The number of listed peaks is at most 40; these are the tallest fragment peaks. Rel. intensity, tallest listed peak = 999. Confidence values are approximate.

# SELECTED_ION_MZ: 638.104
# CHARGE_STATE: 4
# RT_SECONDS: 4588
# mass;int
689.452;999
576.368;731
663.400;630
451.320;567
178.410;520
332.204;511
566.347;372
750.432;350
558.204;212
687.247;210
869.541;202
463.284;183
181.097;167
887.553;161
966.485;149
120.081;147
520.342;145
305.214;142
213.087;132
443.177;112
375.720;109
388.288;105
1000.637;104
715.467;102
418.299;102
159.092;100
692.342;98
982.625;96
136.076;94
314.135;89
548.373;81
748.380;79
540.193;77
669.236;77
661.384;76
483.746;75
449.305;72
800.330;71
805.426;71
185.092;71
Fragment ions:
y1: 451.320
y2: 566.347
y3: 663.400
y3^2: 332.204
y4: 750.432
y4^2: 375.720
b2: 463.284
b3: 576.368
b4: 689.452
b6: 887.553
b7: 1000.637
b6-H2O: 869.541
b7-H2O: 982.625
a3: 548.373
int. SP: 185.092
int. PD: 213.087
int. PDT: 314.135
int. PDTE: 443.177
int. PDTED: 558.204
int. PDTEDE: 687.247
tag ion: 305.214
Putative peptide: (+304.21)-SALLPTIPDTEDEISPDK(+304.21) 99%
Intensity explained: 72%
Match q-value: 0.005
From protein: Protein cereblon (CRBN, Q96SW2)
Protein positions: 420-437
Residues whose order the peaks leave open: S1-A2, P5-T6, P8-I14

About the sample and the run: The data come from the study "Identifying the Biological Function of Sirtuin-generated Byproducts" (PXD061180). Sample species: Homo sapiens. Recorded for this sample: strain: HCT116; material: cell lysate; extract: soluble fraction after 48-58 °C heat gradient; multiplexed treatments: water control, O-acetyl-ADP-ribose, ADP-ribose, nicotinamide, NAD, AMP (1 mM each). Protease: trypsin. Precursors were fragmented using HCD; instrument: Orbitrap Fusion Lumos.